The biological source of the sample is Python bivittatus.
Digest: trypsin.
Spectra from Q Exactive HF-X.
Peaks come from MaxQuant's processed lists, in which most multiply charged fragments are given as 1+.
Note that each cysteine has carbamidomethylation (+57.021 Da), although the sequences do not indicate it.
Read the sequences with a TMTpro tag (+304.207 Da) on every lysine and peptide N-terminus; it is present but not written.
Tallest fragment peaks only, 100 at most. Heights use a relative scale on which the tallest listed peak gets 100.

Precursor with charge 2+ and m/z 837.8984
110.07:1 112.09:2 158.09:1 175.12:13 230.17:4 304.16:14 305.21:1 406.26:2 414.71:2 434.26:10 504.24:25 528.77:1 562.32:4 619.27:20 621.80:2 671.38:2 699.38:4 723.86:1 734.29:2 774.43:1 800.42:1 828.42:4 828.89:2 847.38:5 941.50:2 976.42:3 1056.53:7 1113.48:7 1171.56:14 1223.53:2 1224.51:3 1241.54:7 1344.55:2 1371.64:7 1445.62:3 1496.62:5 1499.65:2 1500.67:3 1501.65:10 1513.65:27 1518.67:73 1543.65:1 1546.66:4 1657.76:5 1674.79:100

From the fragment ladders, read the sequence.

With m/z 837.8984 and charge 2+, the precursor has a neutral mass of 1673.782 Da.

Series: y; read from: C-terminus; start: water plus a proton (19.018):
y1 175.12: +156.10 = R
y2 304.16: +129.04 = E
y4 504.24: +200.08 = a mass that would fit A + E
y5 619.27: +115.03 = D
y6 734.29: +115.02 = D
y7 847.38: +113.09 = L/I
y8 976.42: +129.04 = E
y9 1113.48: +137.06 = H
y10 1241.54: +128.06 = Q
The last y ion falls 433.25 short of MH+, which corresponds to possibly E, after taking off the terminal +304.21

The b-ion series, read from the N-terminus, with a start of 1.007 (one proton):
b1 434.26: +433.25 = possibly E, after taking off the terminal +304.21
b2 562.32: +128.06 = Q
b3 699.38: +137.06 = H
b4 828.42: +129.04 = E
b5 941.50: +113.08 = L/I
b6 1056.53: +115.03 = D
b7 1171.56: +115.03 = D
b9 1371.64: +200.08 = a mass that would fit A + E
b10 1500.67: +129.03 = E
Whole peptide (MH+, less water) minus the last b ion: 156.11 = R

So far the sequence reads [433.25 Da]QHELDD[200.08 Da]ER, with masses in place of the unread parts. L stands for leucine or isoleucine, which have the same mass.

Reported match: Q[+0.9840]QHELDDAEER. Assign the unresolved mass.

The gap of 433.25 is [+304.2071]-Q[+0.9840], calculated 433.250.
The gap of 200.08 is AE, calculated 200.080.
Peptide mass: 1673.782 Da (calculated).

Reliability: 99%
Marked peaks:
1674.79: p
504.24: y4
619.27: y5
1171.56: b7
304.16: y2
175.12: y1
434.26: b1
1371.64: b9
1113.48: y9
1241.54: y10
1056.53: b6
847.38: y7
828.42: b4
562.32: b2
699.38: b3
976.42: y8
1224.51: y10-17
1500.67: b10
828.89: p-18^2
1223.53: y10-18
671.38: a3
621.80: b8^2
406.26: a1
941.50: b5
734.29: y6
112.09: imm R-17
528.77: b6^2
305.21: tag ion
800.42: a4
110.07: imm H
158.09: y1-17